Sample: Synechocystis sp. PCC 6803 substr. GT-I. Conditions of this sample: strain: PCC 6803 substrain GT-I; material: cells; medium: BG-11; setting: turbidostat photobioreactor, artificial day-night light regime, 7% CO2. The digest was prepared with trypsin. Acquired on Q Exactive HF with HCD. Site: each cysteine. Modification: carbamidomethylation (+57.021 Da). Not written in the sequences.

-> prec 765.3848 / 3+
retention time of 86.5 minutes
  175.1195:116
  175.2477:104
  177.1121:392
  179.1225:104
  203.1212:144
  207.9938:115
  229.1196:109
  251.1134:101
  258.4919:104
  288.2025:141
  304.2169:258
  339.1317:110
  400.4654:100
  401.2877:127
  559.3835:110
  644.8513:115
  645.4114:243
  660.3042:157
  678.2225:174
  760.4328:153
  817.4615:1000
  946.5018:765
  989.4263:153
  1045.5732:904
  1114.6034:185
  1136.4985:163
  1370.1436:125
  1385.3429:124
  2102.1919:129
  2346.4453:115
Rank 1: VMSNDLVDDFIVEGDMLILR
Certainty: 0.99
Modified residues: none; Chemical formula: C100H164N24O33S2; Explained intensity: 65%; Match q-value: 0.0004; Protein match: Transcription regulator LexA (lexA, P73722); Protein positions: 114-133; Species: Synechocystis sp.; Observed mass: 2293.133 Da
Fragment annotation: y1 175.1195, y2 288.2025, y3 401.2877, y5 645.4114, y6 760.4328, y7 817.4615, y8 946.5018, y9 1045.5732, b6 660.3042, b9 989.4263, b10 1136.4985, y11-NH3 2+ 644.8513, a2 203.1212, DL internal 229.1196